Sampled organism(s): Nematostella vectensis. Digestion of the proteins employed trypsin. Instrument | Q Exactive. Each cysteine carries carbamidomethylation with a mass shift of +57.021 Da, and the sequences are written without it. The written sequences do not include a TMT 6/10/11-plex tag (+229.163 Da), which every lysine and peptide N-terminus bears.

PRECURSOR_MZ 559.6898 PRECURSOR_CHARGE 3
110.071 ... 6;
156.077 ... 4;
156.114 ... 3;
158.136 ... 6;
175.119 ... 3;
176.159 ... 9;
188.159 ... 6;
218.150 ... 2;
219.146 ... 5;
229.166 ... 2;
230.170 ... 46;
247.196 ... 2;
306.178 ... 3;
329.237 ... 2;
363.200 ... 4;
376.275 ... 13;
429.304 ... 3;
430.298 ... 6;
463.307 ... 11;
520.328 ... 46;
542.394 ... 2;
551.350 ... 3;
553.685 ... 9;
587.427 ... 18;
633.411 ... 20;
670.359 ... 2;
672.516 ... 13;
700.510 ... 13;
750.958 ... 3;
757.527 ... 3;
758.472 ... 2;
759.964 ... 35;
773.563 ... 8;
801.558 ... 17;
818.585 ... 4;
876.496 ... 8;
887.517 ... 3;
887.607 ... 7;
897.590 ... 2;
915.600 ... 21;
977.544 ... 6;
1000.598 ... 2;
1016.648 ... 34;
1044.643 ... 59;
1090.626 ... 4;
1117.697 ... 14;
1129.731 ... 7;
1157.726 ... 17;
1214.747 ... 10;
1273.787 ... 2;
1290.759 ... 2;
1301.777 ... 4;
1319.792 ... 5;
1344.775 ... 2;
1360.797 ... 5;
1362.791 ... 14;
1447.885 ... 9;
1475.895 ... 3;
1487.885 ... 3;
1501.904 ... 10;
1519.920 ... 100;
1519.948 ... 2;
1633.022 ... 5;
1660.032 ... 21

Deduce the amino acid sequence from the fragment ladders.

The precursor is at m/z 559.6898, its charge is 3+, and its neutral mass is 1676.048 Da.

Start at 19.018 (water plus a proton) and follow the y series from the C-terminus:
y1 376.275: +357.257 = K(+229.16)
y2 463.307: +87.032 = S
y3 520.328: +57.021 = G
y4 633.411: +113.083 = L/I
y6 876.496: +243.085 = a mass that would fit D + Q, or E + N, or G + W
y7 977.544: +101.048 = T
y8 1090.626: +113.082 = L/I
From the end of the y ladder to the whole peptide (MH+): 586.43 = K(+229.16) with the terminal +229.16

Series: b; read from: N-terminus; start: a proton (1.007):
b1 587.427: +586.420 = K(+229.16) with the terminal +229.16
b2 700.510: +113.083 = L/I
b3 801.558: +101.048 = T
b4 915.600: +114.042 = N
b5 1044.643: +129.043 = E
b6 1157.726: +113.083 = L/I
b7 1214.747: +57.021 = G
b8 1301.777: +87.030 = S
Gap between the last b ion and the whole peptide (MH+, less water): 357.27 = K(+229.16)

This spectrum was matched to KLTNELGSK, which has a computed mass of 1676.044 Da. Note that the steps do not separate L from I.

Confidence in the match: very high, 99%
Peaks accounted for: 230.170 tag ion, 376.275 y1, 463.307 y2, 520.328 y3, 553.685 precursor-18^3+, 587.427 b1, 633.411 y4, 672.516 a2, 700.510 b2, 773.563 a3, 801.558 b3, 876.496 y6, 887.607 a4, 897.590 b4-18, 915.600 b4, 977.544 y7, 1016.648 a5, 1044.643 b5, 1090.626 y8, 1129.731 a6, 1157.726 b6, 1214.747 b7, 1273.787 a8, 1301.777 b8